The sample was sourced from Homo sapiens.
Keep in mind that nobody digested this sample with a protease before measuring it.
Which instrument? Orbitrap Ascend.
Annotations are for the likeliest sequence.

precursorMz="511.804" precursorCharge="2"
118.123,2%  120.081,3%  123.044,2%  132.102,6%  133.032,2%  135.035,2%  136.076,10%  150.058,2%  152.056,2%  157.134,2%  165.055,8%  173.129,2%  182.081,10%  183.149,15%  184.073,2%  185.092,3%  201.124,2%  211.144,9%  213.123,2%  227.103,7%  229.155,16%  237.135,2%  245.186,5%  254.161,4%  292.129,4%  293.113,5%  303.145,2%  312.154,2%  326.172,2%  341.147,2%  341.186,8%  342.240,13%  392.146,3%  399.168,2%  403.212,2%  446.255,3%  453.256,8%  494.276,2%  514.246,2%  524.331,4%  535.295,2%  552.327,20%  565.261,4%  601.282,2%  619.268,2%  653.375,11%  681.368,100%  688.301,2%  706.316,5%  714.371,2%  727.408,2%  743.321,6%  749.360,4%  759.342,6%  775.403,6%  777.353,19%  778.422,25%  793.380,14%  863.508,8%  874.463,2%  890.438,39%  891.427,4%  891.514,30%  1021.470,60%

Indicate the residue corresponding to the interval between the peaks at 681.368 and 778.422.
Observed difference: 97.054. Matching residue: proline (P). Residue mass: 97.053.

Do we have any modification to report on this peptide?
Negative.

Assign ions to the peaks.
y1 = 132.102 | y2 = 245.186 | y3 = 342.240 | b2 = 254.161 | b4 = 453.256 | b5 = 552.327 | b6 = 681.368 | b6 2+ = 341.186 | b7 = 778.422 | b8 = 891.514 | b8 2+ = 446.255 | b2-NH3 = 237.135 | b5-NH3 = 535.295 | a5 = 524.331 | a6 = 653.375 | a8 = 863.508 | PL-CO internal = 183.149 | PL internal = 211.144 | EP internal = 227.103 | VEP internal = 326.172

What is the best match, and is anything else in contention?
{"RPAQVEPLL": "98%"}

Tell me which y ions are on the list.
y1, y2 and y3.

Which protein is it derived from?
Nicotinate phosphoribosyltransferase (NAPRT, Q6XQN6), residues 466 to 474.